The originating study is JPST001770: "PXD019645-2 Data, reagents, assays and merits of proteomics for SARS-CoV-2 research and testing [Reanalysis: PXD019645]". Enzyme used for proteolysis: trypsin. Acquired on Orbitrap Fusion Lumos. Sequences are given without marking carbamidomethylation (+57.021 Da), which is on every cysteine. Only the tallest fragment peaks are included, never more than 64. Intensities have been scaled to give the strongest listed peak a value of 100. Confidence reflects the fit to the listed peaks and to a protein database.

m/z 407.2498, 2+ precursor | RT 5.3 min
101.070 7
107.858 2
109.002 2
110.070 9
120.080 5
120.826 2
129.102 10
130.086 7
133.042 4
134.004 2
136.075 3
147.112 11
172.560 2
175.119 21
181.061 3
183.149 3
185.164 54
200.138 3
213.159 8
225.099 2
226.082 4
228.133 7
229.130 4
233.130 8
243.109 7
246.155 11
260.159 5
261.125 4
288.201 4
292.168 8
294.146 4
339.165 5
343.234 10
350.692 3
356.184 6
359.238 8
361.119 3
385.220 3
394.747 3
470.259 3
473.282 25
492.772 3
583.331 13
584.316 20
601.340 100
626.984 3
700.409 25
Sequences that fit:
1) LVQNIAR [confident]
Modifications: none | Elemental formula: C35H64N12O10
Matched peaks:
| m/z | ion |
|---|---|
| 101.070 | immonium Q |
| 175.119 | y1 |
| 185.164 | a2 |
| 200.138 | internal VQ-CO |
| 213.159 | b2 |
| 228.133 | internal VQ |
| 229.130 | y2-NH3 |
| 243.109 | internal QN |
| 246.155 | y2 |
| 359.238 | y3 |
| 473.282 | y4 |
| 584.316 | y5-NH3 |
| 601.340 | y5 |
| 700.409 | y6 |